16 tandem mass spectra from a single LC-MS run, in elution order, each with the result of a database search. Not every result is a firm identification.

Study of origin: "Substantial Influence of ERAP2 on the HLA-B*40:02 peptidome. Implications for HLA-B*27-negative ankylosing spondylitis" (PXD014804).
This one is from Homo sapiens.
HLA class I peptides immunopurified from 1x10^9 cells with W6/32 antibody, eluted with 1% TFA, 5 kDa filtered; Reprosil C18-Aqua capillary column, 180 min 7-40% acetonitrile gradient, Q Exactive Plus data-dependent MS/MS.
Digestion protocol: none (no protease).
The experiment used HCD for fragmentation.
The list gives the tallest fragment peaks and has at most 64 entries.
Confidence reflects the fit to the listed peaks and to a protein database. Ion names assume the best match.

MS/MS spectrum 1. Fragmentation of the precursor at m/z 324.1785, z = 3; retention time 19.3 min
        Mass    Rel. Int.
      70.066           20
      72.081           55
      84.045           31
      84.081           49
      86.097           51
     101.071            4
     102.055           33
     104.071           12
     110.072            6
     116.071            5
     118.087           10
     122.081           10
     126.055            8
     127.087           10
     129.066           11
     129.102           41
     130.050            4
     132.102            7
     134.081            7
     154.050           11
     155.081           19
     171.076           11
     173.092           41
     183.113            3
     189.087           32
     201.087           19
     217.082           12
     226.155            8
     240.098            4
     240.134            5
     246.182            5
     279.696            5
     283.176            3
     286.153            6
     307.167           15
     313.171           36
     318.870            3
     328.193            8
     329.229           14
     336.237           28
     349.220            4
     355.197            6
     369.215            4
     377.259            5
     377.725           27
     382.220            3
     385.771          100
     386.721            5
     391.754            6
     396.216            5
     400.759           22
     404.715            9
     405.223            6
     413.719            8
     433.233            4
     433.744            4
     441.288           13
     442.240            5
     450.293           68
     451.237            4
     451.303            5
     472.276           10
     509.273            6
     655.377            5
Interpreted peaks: {"Imm-V": 72.081, "Imm-K-17": 84.081, "Imm-E": 102.055, "a2": 189.087, "Imm-E-18": 84.045, "y7^2+": 377.725, "Imm-P": 70.066, "b2": 217.082, "y1": 118.087, "y4": 472.276, "y2": 246.182, "y8^2+": 442.240, "y7-17^2+": 369.215, "y6^2+": 349.220}
ID: SEGPKPEKV
ID confidence: very strong, 99%
Modified residues: none
Protein match: Protein PRRC2C (PRRC2C, Q9Y520)
Position in protein: 976-984

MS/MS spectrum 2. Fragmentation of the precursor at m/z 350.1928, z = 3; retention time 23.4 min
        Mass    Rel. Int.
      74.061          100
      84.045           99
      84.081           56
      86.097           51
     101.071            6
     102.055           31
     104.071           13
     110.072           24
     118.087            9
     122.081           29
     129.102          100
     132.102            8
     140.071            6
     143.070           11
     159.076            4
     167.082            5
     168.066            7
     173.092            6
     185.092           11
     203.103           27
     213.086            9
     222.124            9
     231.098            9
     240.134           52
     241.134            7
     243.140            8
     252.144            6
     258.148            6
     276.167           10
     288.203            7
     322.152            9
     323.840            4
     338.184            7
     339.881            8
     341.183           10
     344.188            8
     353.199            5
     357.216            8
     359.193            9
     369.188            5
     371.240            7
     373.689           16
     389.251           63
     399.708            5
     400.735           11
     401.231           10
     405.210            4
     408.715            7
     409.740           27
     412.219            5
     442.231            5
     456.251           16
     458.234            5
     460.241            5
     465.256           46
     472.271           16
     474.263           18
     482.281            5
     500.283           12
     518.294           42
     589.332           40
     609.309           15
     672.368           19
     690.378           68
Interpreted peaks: {"a1": 74.061, "Imm-E-18": 84.045, "y6": 690.378, "y3": 389.251, "Imm-K-17": 84.081, "Imm-L/I": 86.097, "y8-18^2+": 465.256, "y4": 518.294, "y5": 589.332, "Imm-E": 102.055, "a2": 203.103, "y7^2+": 409.740, "y6-18": 672.368, "y8^2+": 474.263, "y4-18": 500.283, "y7-18^2+": 400.735, "y7-17^2+": 401.231, "b3-18": 341.183, "b3": 359.193, "b2-18": 213.086, "b6-17^2+": 322.152, "b2": 231.098, "prec-18^3+": 344.188, "y1": 132.102, "y2": 288.203, "y3-18": 371.240, "internal TA": 173.092, "b4-18": 442.231, "internal AETR": 458.234, "b4": 460.241}
ID: TEKTAETRL
ID confidence: very strong, 99%
Modified residues: none
Protein match: Kinesin-like protein KIF14 (KIF14, Q15058)
Position in protein: 111-119

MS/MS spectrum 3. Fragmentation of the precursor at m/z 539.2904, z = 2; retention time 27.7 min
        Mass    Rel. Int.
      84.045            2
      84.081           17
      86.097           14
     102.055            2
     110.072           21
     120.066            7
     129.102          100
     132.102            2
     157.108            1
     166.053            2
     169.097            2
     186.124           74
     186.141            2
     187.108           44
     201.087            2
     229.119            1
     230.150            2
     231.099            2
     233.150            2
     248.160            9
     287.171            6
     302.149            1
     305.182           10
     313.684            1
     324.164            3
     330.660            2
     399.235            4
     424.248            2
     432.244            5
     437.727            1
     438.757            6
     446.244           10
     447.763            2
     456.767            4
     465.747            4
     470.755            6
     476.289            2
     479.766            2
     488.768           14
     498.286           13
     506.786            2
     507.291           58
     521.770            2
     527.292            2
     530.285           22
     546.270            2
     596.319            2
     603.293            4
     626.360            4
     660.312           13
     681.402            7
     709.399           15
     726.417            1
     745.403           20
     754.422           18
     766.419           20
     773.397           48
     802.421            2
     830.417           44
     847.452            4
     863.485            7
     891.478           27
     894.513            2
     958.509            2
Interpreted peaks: {"prec-64^2+": 507.291, "b7": 773.397, "b8": 830.417, "prec-18^2+": 530.285, "b8-64": 766.419, "a7": 745.403, "Imm-K-17": 84.081, "b7-64": 709.399, "Imm-L/I": 86.097, "b6": 660.312, "y3": 305.182, "y2": 248.160, "y1": 120.066, "b9-18^2+": 470.755, "y3-18": 287.171, "b5": 603.293, "b3": 399.235, "b4": 546.270, "b6^2+": 330.660, "y2-18": 230.150, "b9": 958.509, "b9-64": 894.513, "b6-64": 596.319, "b9^2+": 479.766, "y1-18": 102.055, "a8": 802.421, "Imm-E-18": 84.045, "b5^2+": 302.149}
ID: RELM[Oxidation]GGIGKT
ID confidence: very strong, 99%
Modified residues: oxidation on M4
Protein match: Reactive oxygen species modulator 1 (ROMO1, P60602)
Position in protein: 50-59

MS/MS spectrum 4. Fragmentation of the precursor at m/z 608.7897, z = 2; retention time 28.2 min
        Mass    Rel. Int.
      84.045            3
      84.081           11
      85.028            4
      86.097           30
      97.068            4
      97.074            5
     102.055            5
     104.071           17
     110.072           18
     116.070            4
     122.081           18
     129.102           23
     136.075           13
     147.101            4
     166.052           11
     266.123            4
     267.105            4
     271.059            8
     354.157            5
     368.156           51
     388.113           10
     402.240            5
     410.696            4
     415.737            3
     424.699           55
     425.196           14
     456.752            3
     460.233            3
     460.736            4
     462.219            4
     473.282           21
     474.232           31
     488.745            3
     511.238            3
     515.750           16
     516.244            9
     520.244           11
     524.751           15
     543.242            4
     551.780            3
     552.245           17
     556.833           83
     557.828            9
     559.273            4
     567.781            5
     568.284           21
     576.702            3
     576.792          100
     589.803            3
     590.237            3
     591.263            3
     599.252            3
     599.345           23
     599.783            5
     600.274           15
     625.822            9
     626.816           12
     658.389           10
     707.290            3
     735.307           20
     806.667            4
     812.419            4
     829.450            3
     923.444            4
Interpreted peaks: {"Imm-L/I": 86.097, "y4": 473.282, "prec-17^2+": 600.274, "Imm-K-17": 84.081, "y6": 658.389, "b3": 388.113, "prec-18^2+": 599.783, "Imm-E": 102.055, "y3": 402.240, "y8-17": 812.419, "b10^2+": 543.242, "y9^2+": 488.745, "y8": 829.450, "a1": 84.045}
ID: [Gln->pyro-Glu]-QEM[Oxidation]GNGKANRL
ID confidence: strong, 90%
Modified residues: cyclisation to pyroglutamate on the N-terminus and oxidation on M3
Protein match: Stromal membrane-associated protein 2 (SMAP2, Q8WU79)
Position in protein: 82-92

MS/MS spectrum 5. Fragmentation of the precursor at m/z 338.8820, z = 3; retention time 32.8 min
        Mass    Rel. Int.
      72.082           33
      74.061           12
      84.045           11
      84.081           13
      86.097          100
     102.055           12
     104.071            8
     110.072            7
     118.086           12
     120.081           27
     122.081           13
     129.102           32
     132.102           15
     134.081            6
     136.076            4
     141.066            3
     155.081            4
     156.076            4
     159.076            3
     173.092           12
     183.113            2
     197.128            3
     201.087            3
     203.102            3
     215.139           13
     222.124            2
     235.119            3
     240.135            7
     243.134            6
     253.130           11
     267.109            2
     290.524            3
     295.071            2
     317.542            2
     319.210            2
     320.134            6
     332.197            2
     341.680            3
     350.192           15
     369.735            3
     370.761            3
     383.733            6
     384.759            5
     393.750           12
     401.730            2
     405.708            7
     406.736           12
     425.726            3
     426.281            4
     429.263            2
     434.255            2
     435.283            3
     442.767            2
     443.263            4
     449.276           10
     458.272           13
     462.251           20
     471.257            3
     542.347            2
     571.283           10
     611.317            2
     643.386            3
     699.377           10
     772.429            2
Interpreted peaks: {"Imm-L/I": 86.097, "Imm-V": 72.082, "Imm-K-17": 84.081, "Imm-E": 102.055, "y1": 118.086, "Imm-E-18": 84.045, "b7^2+": 449.276, "b2-18": 240.135, "b6-18^2+": 383.733, "b4": 542.347, "b5-18^2+": 319.210}
ID: KERKLELV
ID confidence: weak, 40%

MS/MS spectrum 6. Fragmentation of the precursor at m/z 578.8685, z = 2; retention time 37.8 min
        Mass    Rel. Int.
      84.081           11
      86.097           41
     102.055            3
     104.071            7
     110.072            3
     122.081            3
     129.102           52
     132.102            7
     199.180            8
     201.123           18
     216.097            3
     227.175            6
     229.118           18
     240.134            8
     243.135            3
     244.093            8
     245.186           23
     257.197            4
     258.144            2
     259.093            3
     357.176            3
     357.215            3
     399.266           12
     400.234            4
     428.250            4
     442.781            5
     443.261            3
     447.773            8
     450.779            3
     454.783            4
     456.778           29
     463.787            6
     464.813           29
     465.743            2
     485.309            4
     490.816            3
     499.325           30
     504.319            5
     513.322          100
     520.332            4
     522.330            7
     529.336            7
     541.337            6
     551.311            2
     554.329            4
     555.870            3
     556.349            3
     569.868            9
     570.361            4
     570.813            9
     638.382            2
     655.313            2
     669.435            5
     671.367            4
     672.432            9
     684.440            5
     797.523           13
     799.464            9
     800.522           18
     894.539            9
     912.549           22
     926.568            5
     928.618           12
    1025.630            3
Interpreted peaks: {"b9^2+": 513.322, "Imm-L/I": 86.097, "y8^2+": 464.813, "b8^2+": 456.778, "y2": 245.186, "b8": 912.549, "a2": 201.123, "y7": 800.522, "b2": 229.118, "y8": 928.618, "Imm-K-17": 84.081, "b7": 799.464, "y6": 672.432, "prec-18^2+": 569.868, "b8-18": 894.539, "b8-18^2+": 447.773, "internal EK-18": 240.134, "y9^2+": 529.336, "y1": 132.102, "y2-18": 227.175, "b9-18^2+": 504.319, "prec-17^2+": 570.361, "b7^2+": 400.234, "y9-18^2+": 520.332, "internal GEKL": 428.250, "internal KK": 257.197, "b6": 671.367, "b4": 485.309, "internal EKKG": 443.261, "Imm-E": 102.055, "b3": 357.215, "b9": 1025.630, "internal EK": 258.144}
ID: VEKKGEKLIL
ID confidence: very strong, 99%
Modified residues: none
Protein match: Ataxin-10 (ATXN10, Q9UBB4)
Position in protein: 457-466

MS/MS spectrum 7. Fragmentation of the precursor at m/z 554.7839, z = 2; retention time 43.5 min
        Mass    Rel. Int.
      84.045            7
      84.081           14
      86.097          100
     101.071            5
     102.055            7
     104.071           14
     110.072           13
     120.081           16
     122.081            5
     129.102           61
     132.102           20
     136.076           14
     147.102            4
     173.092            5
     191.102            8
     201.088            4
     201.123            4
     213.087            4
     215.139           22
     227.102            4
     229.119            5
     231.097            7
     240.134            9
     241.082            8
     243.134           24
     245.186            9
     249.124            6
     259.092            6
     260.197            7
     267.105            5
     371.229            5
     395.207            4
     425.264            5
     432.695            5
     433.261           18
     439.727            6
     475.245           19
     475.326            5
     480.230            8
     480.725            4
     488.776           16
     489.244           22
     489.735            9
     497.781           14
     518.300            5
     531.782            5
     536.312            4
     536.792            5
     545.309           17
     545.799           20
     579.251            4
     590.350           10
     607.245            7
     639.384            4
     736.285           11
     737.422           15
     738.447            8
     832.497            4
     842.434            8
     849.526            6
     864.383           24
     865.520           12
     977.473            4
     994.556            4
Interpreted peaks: {"Imm-L/I": 86.097, "b7": 864.383, "b8^2+": 489.244, "y1": 132.102, "Imm-K-17": 84.081, "Imm-H": 110.072, "b6": 736.285, "y2": 245.186, "b8-18^2+": 480.230, "b2": 241.082, "a1": 84.045, "b5": 607.245, "Imm-E": 102.055, "Imm-Q": 101.071, "internal EKI": 371.229, "b7^2+": 432.695, "a2": 213.087, "b8": 977.473, "a5": 579.251, "y5": 639.384, "b8-17^2+": 480.725}
ID: [Gln->pyro-Glu]-QETQHEKIL
ID confidence: very strong, 99%
Modified residues: cyclisation to pyroglutamate on the N-terminus
Protein match: 26S proteasome non-ATPase regulatory subunit 1 (PSMD1, Q99460)
Position in protein: 537-545

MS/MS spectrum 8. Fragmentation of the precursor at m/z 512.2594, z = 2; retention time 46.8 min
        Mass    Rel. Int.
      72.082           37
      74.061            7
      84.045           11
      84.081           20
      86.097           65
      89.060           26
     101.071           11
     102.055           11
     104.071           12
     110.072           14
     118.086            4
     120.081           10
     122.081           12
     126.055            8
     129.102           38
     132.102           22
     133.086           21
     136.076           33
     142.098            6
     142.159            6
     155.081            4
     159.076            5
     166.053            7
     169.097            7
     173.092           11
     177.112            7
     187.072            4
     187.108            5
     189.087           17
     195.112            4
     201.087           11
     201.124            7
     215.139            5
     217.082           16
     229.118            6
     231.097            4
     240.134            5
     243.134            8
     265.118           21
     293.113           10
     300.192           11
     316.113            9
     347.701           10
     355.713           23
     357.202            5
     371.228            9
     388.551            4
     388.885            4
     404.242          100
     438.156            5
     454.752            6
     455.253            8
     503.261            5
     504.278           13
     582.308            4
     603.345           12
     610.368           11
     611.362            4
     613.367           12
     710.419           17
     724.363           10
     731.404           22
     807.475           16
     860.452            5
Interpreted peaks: {"Imm-L/I": 86.097, "Imm-V": 72.082, "Imm-Y": 136.076, "y6": 731.404, "y1": 132.102, "a2": 265.118, "y4": 504.278, "y5": 603.345, "Imm-Q": 101.071, "Imm-E-18": 84.045, "Imm-E": 102.055, "b2": 293.113, "y7": 860.452, "y6-18^2+": 357.202}
ID: YEQVSERL
ID confidence: very strong, 98%
Modified residues: none
Protein match: Telomerase protein component 1 (TEP1, Q99973)
Position in protein: 1378-1385

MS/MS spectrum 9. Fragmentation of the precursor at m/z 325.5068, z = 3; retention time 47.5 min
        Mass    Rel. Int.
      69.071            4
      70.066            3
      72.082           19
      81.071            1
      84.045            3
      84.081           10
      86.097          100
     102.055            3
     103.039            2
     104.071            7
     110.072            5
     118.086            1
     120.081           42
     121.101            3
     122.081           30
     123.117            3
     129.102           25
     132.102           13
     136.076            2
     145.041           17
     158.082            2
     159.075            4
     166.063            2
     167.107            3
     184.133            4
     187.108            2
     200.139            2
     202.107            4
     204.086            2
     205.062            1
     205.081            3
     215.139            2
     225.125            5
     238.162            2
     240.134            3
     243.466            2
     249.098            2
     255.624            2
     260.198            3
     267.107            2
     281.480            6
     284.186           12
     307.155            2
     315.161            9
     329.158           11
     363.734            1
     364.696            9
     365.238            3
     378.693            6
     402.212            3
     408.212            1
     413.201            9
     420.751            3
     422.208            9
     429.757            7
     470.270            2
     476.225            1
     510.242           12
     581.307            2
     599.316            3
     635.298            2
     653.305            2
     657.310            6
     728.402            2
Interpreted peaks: {"Imm-L/I": 86.097, "Imm-F": 120.081, "Imm-V": 72.082, "y1": 132.102, "b4": 510.242, "b5^2+": 329.158, "b7-18^2+": 413.201, "b7^2+": 422.208, "b5": 657.310, "b6^2+": 378.693, "Imm-H": 110.072, "Imm-E-18": 84.045, "Imm-E": 102.055, "b4^2+": 255.624, "internal VS": 187.108}
ID: SERHFVSL
ID confidence: strong, 95%
Modified residues: none
Protein match: Lymphocyte antigen 75 (LY75, O60449)
Position in protein: 1081-1088

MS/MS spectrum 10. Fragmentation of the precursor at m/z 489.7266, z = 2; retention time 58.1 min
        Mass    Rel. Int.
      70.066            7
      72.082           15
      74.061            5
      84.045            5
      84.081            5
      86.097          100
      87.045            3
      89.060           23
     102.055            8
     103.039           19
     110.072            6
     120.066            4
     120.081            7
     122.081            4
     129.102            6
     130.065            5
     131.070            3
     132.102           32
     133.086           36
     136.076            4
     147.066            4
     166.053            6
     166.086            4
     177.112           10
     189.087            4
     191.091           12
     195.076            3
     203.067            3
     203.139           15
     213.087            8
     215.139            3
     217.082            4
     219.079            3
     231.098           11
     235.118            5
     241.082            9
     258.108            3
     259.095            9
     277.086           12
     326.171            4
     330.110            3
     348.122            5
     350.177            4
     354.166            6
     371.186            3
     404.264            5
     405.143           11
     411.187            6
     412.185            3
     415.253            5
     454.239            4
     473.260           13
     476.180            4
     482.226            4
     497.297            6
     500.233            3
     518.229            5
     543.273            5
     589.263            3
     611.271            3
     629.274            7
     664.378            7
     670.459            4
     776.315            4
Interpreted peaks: {"Imm-L/I": 86.097, "y1": 132.102, "y2": 203.139, "internal EM[Oxidation]": 277.086, "internal GAEM[Oxidation]": 405.143, "a2": 231.098, "b2-18": 241.082, "b2": 259.095, "a1": 102.055, "b6": 629.274, "b4-18": 411.187, "b3-18": 354.166, "Imm-E-18": 84.045, "internal AEM[Oxidation]": 348.122, "b5-18": 482.226, "y3": 350.177, "b7": 776.315, "b6-18": 611.271, "internal AEM[Oxidation]-18": 330.110, "internal GAE": 258.108, "y6-18": 589.263, "internal M[Oxidation]A": 219.079, "b5": 500.233}
ID: EEIGAEM[Oxidation]AL
ID confidence: very strong, 99%
Modified residues: oxidation on M7
Protein match: 26S proteasome non-ATPase regulatory subunit 2 (PSMD2, Q13200)
Position in protein: 664-672

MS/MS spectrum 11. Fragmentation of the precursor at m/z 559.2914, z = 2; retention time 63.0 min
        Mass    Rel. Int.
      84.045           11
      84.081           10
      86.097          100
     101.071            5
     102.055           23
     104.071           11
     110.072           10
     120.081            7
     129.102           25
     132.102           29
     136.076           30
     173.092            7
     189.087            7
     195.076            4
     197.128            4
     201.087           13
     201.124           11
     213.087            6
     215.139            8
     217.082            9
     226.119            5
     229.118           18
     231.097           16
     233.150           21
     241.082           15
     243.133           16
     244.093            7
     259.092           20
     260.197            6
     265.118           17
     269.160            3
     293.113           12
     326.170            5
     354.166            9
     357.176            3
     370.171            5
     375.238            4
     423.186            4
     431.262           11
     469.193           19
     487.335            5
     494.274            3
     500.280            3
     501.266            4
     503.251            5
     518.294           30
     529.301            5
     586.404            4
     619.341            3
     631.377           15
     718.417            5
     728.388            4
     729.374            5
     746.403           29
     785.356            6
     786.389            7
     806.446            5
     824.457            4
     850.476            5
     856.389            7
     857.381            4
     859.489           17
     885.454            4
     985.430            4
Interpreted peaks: {"Imm-L/I": 86.097, "y5": 518.294, "y1": 132.102, "y7": 746.403, "a1": 102.055, "b2": 259.092, "b4-18": 469.193, "internal ID": 229.118, "y8": 859.489, "internal EI": 243.133, "a2": 231.097, "y6": 631.377, "b2-18": 241.082, "Imm-E-18": 84.045, "internal LS": 201.124, "y4": 431.262, "Imm-K-17": 84.081, "b3-18": 354.166, "internal EI-28": 215.139, "y2": 260.197, "y7-17": 729.374, "y7-18": 728.388, "y5-17": 501.266, "y5-18": 500.280}
ID: EEIDLSGNKL
ID confidence: very strong, 99%
Modified residues: none
Protein match: PH domain leucine-rich repeat-containing protein phosphatase 1 (PHLPP1, O60346)
Position in protein: 1063-1072

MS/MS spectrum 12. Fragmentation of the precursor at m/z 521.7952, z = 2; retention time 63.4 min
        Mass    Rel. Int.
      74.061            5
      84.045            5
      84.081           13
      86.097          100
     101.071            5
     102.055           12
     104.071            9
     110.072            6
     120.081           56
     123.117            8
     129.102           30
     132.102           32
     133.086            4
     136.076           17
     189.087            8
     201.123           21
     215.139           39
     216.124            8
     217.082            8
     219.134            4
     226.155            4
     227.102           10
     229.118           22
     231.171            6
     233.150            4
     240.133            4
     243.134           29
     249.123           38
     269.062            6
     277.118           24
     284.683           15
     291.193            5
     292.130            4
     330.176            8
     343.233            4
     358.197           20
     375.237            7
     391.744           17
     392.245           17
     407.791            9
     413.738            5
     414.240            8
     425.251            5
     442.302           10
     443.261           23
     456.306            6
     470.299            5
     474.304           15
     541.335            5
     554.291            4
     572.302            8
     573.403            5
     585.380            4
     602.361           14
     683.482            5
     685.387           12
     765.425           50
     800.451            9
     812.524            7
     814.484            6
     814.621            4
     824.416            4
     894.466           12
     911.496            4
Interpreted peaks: {"Imm-L/I": 86.097, "a2": 215.139, "y1": 132.102, "b2": 243.134, "internal SNKI": 443.261, "y3": 358.197, "Imm-K-17": 84.081, "Imm-E": 102.055, "b6": 685.387, "y7": 800.451, "b5": 572.302, "internal SNK": 330.176, "Imm-E-18": 84.045, "b5-18": 554.291}
ID: LESNKIPEL
ID confidence: strong, 85%
Modified residues: none
Protein match: Prosaposin (PSAP, P07602)
Position in protein: 154-162

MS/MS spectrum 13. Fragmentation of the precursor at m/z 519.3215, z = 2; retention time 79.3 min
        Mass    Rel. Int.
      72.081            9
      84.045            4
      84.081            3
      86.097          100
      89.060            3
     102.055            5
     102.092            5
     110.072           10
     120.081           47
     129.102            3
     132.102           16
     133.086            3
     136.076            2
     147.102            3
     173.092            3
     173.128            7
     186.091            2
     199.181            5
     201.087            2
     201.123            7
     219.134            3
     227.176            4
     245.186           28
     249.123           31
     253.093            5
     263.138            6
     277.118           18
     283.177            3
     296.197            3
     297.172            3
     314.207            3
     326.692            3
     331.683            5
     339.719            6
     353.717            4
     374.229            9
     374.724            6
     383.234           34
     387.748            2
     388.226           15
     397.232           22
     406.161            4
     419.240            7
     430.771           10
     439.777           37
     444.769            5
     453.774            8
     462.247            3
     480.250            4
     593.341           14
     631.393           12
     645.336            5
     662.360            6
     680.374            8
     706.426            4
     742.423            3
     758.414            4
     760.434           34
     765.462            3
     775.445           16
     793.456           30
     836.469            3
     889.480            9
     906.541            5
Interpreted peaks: {"Imm-L/I": 86.097, "b7": 793.456, "y2": 245.186, "b7^2+": 397.232, "b7-18": 775.445, "y1": 132.102, "b7-18^2+": 388.226, "b5": 593.341, "Imm-H": 110.072, "Imm-V": 72.081, "b6": 680.374, "b8^2+": 453.774, "internal LS": 201.123, "internal LS-28": 173.128, "b6-18": 662.360, "b8-18^2+": 444.769, "b2": 253.093, "b8": 906.541, "b6-18^2+": 331.683, "y2-18": 227.176, "b4-18": 462.247, "b5^2+": 297.172, "internal LSI-18": 296.197, "a7": 765.462, "internal LSI": 314.207, "Imm-K-17": 84.081}
ID: HDKVLSILL
ID confidence: very strong, 99%
Modified residues: none
Protein match: Nuclear factor NF-kappa-B p105 subunit (NFKB1, P19838)
Position in protein: 627-635
Probable co-eluting peptide: FEELVRPF, 2+, precursor 518.78. Ions: y2 263.138, b2 277.118, b3 406.161, y3 419.240, y5 631.393, y6 760.434, y7 889.480

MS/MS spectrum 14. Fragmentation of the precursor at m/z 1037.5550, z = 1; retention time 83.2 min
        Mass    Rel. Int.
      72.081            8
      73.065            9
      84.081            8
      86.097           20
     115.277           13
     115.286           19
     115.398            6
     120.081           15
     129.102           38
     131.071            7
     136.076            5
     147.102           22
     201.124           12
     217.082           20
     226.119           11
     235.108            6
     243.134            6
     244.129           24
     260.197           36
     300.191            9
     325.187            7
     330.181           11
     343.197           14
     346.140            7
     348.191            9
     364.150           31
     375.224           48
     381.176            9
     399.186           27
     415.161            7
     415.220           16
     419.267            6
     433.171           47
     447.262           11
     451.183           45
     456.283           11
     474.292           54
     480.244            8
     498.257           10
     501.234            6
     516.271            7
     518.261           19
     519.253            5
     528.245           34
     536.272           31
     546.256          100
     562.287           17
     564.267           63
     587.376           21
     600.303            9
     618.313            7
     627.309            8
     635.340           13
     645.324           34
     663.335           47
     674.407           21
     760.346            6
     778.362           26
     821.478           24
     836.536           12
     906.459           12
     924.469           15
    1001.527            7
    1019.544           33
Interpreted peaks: {"b5-18": 546.256, "b5": 564.267, "y4": 474.292, "y3": 375.224, "b4-18": 433.171, "b6": 663.335, "b4": 451.183, "y2": 260.197, "b6-18": 645.324, "prec-18": 1019.544, "a5": 536.272, "b3": 364.150, "b7": 778.362, "internal DK": 244.129, "y7": 821.478, "y6": 674.407, "y5": 587.376, "Imm-L/I": 86.097, "b2": 217.082, "internal SLVD": 415.220, "Imm-F": 120.081, "internal VDK": 343.197, "a6": 635.340, "b8": 906.459, "internal SL": 201.124, "y4-18": 456.283, "internal FSL-18": 330.181, "internal FSLV": 447.262, "internal FSL": 348.191, "internal SLV": 300.191, "Imm-K-17": 84.081, "Imm-V": 72.081, "internal FS": 235.108, "b7-18": 760.346}
ID: SEFSLVDKL
ID confidence: very strong, 99%
Modified residues: none
Protein match: E3 ubiquitin-protein ligase RNF213 (RNF213, Q63HN8)
Position in protein: 1770-1778

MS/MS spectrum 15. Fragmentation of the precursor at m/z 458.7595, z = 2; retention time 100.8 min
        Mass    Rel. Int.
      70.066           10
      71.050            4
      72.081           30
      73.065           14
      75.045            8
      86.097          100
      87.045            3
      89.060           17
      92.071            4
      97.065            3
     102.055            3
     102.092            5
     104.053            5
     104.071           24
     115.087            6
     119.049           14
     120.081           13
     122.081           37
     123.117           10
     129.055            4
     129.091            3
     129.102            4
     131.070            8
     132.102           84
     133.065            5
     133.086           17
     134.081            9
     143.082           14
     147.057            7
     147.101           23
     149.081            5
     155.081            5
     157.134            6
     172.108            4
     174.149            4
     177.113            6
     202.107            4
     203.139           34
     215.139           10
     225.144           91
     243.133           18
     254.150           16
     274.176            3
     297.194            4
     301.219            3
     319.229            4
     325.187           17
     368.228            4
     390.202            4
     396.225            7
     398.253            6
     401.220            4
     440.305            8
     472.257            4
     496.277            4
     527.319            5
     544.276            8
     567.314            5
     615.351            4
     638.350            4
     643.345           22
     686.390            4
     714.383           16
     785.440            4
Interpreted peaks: {"Imm-L/I": 86.097, "y1": 132.102, "y2": 203.139, "Imm-V": 72.081, "b6": 643.345, "b2": 243.133, "internal PGVA": 325.187, "internal PGV": 254.150, "b7": 714.383, "internal AA": 143.082, "Imm-F": 120.081, "a2": 215.139, "Imm-P": 70.066, "b5": 544.276, "internal PGVAA": 396.225, "internal AA-28": 115.087, "y6": 527.319, "internal PG": 155.081, "internal FPGV": 401.220, "a6": 615.351, "a7": 686.390, "b3": 390.202, "Imm-E": 102.055, "y3": 274.176}
ID: LEFPGVAAL
ID confidence: very strong, 99%
Modified residues: none
Protein match: Capping protein, Arp2/3 and myosin-I linker protein 2 (CARMIL2, Q6F5E8)
Position in protein: 96-104

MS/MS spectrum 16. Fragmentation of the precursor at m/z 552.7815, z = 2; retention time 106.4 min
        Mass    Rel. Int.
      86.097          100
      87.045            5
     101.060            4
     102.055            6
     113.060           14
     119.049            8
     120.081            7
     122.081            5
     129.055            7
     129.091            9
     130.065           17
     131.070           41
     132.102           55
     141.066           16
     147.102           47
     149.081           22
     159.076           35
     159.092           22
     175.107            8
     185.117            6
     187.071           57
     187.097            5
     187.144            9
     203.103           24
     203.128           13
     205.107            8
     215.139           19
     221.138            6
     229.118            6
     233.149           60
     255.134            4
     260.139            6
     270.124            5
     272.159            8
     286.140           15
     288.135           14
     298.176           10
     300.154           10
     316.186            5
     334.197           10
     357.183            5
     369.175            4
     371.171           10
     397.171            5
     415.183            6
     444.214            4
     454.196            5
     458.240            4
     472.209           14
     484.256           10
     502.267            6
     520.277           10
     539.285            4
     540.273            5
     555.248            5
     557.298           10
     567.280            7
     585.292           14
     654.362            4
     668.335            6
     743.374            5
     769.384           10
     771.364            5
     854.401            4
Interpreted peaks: {"Imm-L/I": 86.097, "y2": 233.149, "b2": 187.071, "y1": 132.102, "a2": 159.076, "internal TT": 203.103, "Imm-W": 159.092, "y2-18": 215.139, "internal LDG": 286.140, "internal WT": 288.135, "b5": 472.209, "b6": 585.292, "y4": 520.277, "y3": 334.197, "b3": 300.154, "a3": 272.159, "internal TT-28": 175.107, "b6-18": 567.280, "b4": 415.183, "Imm-E": 102.055, "y4-18": 502.267, "internal LD": 229.118, "internal WT-28": 260.139, "y3-18": 316.186, "b4-18": 397.171, "internal WT-18": 270.124, "b5-18": 454.196, "a7": 743.374, "b7": 771.364, "internal GLWT": 458.240, "b8-18": 854.401}
ID: GELDGLWTTI
ID confidence: very strong, 99%
Modified residues: none